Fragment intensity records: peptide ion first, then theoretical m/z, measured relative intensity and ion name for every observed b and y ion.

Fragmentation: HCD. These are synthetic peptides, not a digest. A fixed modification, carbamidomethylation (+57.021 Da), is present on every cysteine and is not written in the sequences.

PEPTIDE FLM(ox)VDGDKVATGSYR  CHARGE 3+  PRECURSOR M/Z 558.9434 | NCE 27
175.119 / 10 "y(1)+"
261.160 / 190 "b(2)+"
292.145 / 20 "y(5)++"
408.195 / 140 "b(3)+"
425.214 / 20 "y(3)+"
441.246 / 30 "y(8)++"
482.236 / 100 "y(4)+"
507.264 / 30 "b(4)+"
511.255 / 30 "b(9)++"
527.270 / 120 "y(10)++"
546.773 / 20 "b(10)++"
583.283 / 190 "y(5)+"
584.783 / 250 "y(11)++"
622.291 / 20 "b(5)+"
625.808 / 20 "b(12)++"
634.318 / 460 "y(12)++"
654.321 / 270 "y(6)+"
707.835 / 999 "y(13)++"
753.389 / 80 "y(7)+"
764.377 / 140 "y(14)++"
794.339 / 30 "b(7)+"
881.484 / 10 "y(8)+"
922.434 / 20 "b(8)+"
1053.532 / 10 "y(10)+"
1168.559 / 10 "y(11)+"

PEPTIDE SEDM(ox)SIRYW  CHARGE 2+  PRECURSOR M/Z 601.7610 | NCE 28
205.097 / 310 "y(1)+"
217.082 / 639 "b(2)+"
332.109 / 330 "b(3)+"
368.160 / 270 "y(2)+"
418.184 / 110 "b(7)++"
436.210 / 50 "y(6)++"
479.144 / 140 "b(4)+"
493.724 / 220 "y(7)++"
499.716 / 30 "b(8)++"
524.262 / 719 "y(3)+"
558.245 / 20 "y(8)++"
566.176 / 40 "b(5)+"
637.346 / 300 "y(4)+"
679.260 / 20 "b(6)+"
724.378 / 849 "y(5)+"
835.361 / 340 "b(7)+"
871.413 / 320 "y(6)+"
986.440 / 999 "y(7)+"
998.425 / 230 "b(8)+"
1115.483 / 30 "y(8)+"

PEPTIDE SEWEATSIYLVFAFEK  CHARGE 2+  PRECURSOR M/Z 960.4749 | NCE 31
147.113 / 160 "y(1)+"
217.082 / 280 "b(2)+"
276.155 / 170 "y(2)+"
403.161 / 430 "b(3)+"
423.224 / 460 "y(3)+"
494.261 / 539 "y(4)+"
532.204 / 370 "b(4)+"
603.241 / 220 "b(5)+"
641.329 / 999 "y(5)+"
704.289 / 50 "b(6)+"
740.398 / 470 "y(6)+"
853.482 / 380 "y(7)+"
1016.545 / 989 "y(8)+"
1129.629 / 370 "y(9)+"
1216.661 / 629 "y(10)+"
1317.709 / 619 "y(11)+"
1388.746 / 559 "y(12)+"
1517.789 / 190 "y(13)+"

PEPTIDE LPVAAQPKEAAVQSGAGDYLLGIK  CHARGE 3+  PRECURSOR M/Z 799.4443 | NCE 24
147.113 / 120 "y(1)+"
211.144 / 250 "b(2)+"
260.197 / 20 "y(2)+"
310.213 / 240 "b(3)+"
317.218 / 210 "y(3)+"
381.250 / 180 "b(4)+"
430.302 / 110 "y(4)+"
452.287 / 220 "b(5)+"
467.771 / 20 "b(9)++"
475.271 / 20 "y(9)++"
503.290 / 30 "b(10)++"
503.782 / 40 "y(10)++"
538.809 / 170 "b(11)++"
543.386 / 50 "y(5)+"
547.298 / 100 "y(11)++"
580.345 / 639 "b(6)+"
588.343 / 280 "b(12)++"
611.327 / 220 "y(12)++"
652.372 / 529 "b(13)++"
660.862 / 70 "y(13)++"
677.398 / 20 "b(7)+"
695.888 / 280 "b(14)++"
696.380 / 250 "y(14)++"
706.450 / 120 "y(6)+"
724.399 / 270 "b(15)++"
759.917 / 150 "b(16)++"
788.428 / 50 "b(17)++"
805.493 / 30 "b(8)+"
821.477 / 90 "y(7)+"
845.942 / 40 "b(18)++"
860.467 / 50 "y(17)++"
878.498 / 490 "y(8)+"
908.994 / 270 "y(18)++"
927.473 / 30 "b(19)++"
934.536 / 30 "b(9)+"
949.535 / 220 "y(9)+"
973.023 / 70 "y(19)++"
984.015 / 40 "b(20)++"
1005.573 / 50 "b(10)+"
1006.557 / 559 "y(10)+"
1008.542 / 220 "y(20)++"
1040.557 / 30 "b(21)++"
1044.060 / 240 "y(21)++"
1069.068 / 30 "b(22)++"
1076.610 / 200 "b(11)+"
1093.589 / 999 "y(11)+"
1125.610 / 30 "b(23)++"
1142.121 / 30 "y(23)++"
1175.678 / 210 "b(12)+"
1221.647 / 290 "y(12)+"
1303.737 / 40 "b(13)+"
1320.716 / 50 "y(13)+"
1391.753 / 20 "y(14)+"

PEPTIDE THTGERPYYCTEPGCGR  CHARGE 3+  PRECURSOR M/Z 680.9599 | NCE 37
175.119 / 130 "y(1)+"
232.140 / 50 "y(2)+"
239.114 / 979 "b(2)+"
273.626 / 80 "y(5)++"
340.162 / 80 "b(3)+"
392.171 / 30 "y(3)+"
449.193 / 110 "y(4)+"
546.245 / 999 "y(5)+"
633.272 / 20 "b(10)++"
675.288 / 130 "y(6)+"
683.796 / 10 "b(11)++"
758.327 / 110 "y(12)++"
776.336 / 150 "y(7)+"
779.379 / 10 "b(7)+"
822.848 / 40 "y(13)++"
851.359 / 420 "y(14)++"
901.883 / 989 "y(15)++"
936.366 / 120 "y(8)+"
942.443 / 20 "b(8)+"
970.412 / 40 "y(16)++"
1099.430 / 100 "y(9)+"
1262.493 / 40 "y(10)+"
1359.546 / 230 "y(11)+"

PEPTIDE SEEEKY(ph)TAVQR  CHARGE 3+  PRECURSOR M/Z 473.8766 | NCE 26
175.119 / 80 "y(1)+"
201.627 / 80 "y(3)++"
217.082 / 490 "b(2)+"
237.145 / 20 "y(4)++"
303.178 / 260 "y(2)+"
346.124 / 40 "b(3)+"
402.246 / 460 "y(3)+"
423.650 / 50 "b(6)++"
473.231 / 300 "y(7)++"
473.283 / 450 "y(4)+"
474.173 / 40 "b(7)++"
475.167 / 20 "b(4)+"
509.692 / 20 "b(8)++"
537.753 / 200 "y(8)++"
574.331 / 130 "y(5)+"
602.274 / 999 "y(9)++"
666.795 / 190 "y(10)++"
817.360 / 120 "y(6)+"
846.292 / 50 "b(6)+"
947.339 / 50 "b(7)+"
1018.377 / 80 "b(8)+"

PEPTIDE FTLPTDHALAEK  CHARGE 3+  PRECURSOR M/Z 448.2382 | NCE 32
147.113 / 170 "y(1)+"
249.123 / 190 "b(2)+"
276.155 / 60 "y(2)+"
334.690 / 50 "y(6)++"
347.193 / 80 "y(3)+"
392.203 / 40 "y(7)++"
442.727 / 120 "y(8)++"
460.277 / 70 "y(4)+"
491.254 / 999 "y(9)++"
531.314 / 90 "y(5)+"
547.796 / 80 "y(10)++"
668.373 / 90 "y(6)+"
783.400 / 90 "y(7)+"
884.447 / 130 "y(8)+"
981.500 / 140 "y(9)+"

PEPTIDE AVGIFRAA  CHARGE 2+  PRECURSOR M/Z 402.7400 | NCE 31
171.113 / 130 "b(2)+"
228.134 / 60 "b(3)+"
317.193 / 20 "y(3)+"
464.262 / 210 "y(4)+"
577.346 / 50 "y(5)+"
634.367 / 999 "y(6)+"
733.436 / 20 "y(7)+"

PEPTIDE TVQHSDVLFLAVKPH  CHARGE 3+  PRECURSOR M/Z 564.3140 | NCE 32
156.077 / 250 "y(1)+"
201.123 / 60 "b(2)+"
240.650 / 30 "y(4)++"
253.130 / 999 "y(2)+"
276.169 / 160 "y(5)++"
329.182 / 30 "b(3)+"
332.711 / 190 "y(6)++"
334.654 / 50 "b(6)++"
381.224 / 250 "y(3)+"
384.188 / 40 "b(7)++"
406.245 / 120 "y(7)++"
440.730 / 70 "b(8)++"
462.787 / 20 "y(8)++"
466.241 / 60 "b(4)+"
480.293 / 330 "y(4)+"
514.264 / 70 "b(9)++"
551.330 / 839 "y(5)+"
553.273 / 50 "b(5)+"
570.806 / 20 "b(10)++"
613.351 / 30 "y(11)++"
664.414 / 430 "y(6)+"
668.300 / 280 "b(6)+"
681.880 / 60 "y(12)++"
745.909 / 20 "y(13)++"
767.368 / 749 "b(7)+"
811.482 / 220 "y(7)+"
880.452 / 679 "b(8)+"
924.567 / 30 "y(8)+"
1027.521 / 360 "b(9)+"
1140.605 / 30 "b(10)+"
1225.694 / 20 "y(11)+"

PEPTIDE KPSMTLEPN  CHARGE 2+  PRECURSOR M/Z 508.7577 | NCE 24
133.061 / 50 "y(1)+"
226.155 / 10 "b(2)+"
230.114 / 999 "y(2)+"
359.156 / 30 "y(3)+"
394.205 / 20 "b(7)++"
442.731 / 40 "b(8)++"
444.228 / 30 "b(4)+"
545.275 / 20 "b(5)+"
658.359 / 90 "b(6)+"
787.402 / 909 "b(7)+"

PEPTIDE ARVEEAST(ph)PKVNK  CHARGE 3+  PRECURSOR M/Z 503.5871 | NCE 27
147.113 / 180 "y(1)+"
261.156 / 80 "y(2)+"
293.190 / 999 "y(5)++"
328.672 / 120 "b(6)++"
360.224 / 70 "y(3)+"
456.257 / 70 "b(4)+"
462.731 / 150 "y(8)++"
575.269 / 50 "b(10)++"
585.299 / 350 "b(5)+"
624.803 / 110 "b(11)++"
656.336 / 350 "b(6)+"
681.824 / 400 "b(12)++"
743.368 / 90 "b(7)+"
924.382 / 60 "b(8)+"

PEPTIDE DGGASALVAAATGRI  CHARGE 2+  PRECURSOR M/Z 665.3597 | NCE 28
173.056 / 20 "b(2)+"
230.077 / 300 "b(3)+"
288.203 / 20 "y(2)+"
301.114 / 200 "b(4)+"
345.224 / 110 "y(3)+"
388.146 / 110 "b(5)+"
446.272 / 220 "y(4)+"
459.183 / 270 "b(6)+"
517.309 / 310 "y(5)+"
572.267 / 330 "b(7)+"
588.346 / 460 "y(6)+"
599.812 / 20 "b(14)++"
659.383 / 999 "y(7)+"
671.336 / 160 "b(8)+"
742.373 / 90 "b(9)+"
758.452 / 779 "y(8)+"
813.410 / 60 "b(10)+"
871.536 / 470 "y(9)+"
884.447 / 30 "b(11)+"
942.573 / 210 "y(10)+"
1029.605 / 270 "y(11)+"
1100.642 / 20 "y(12)+"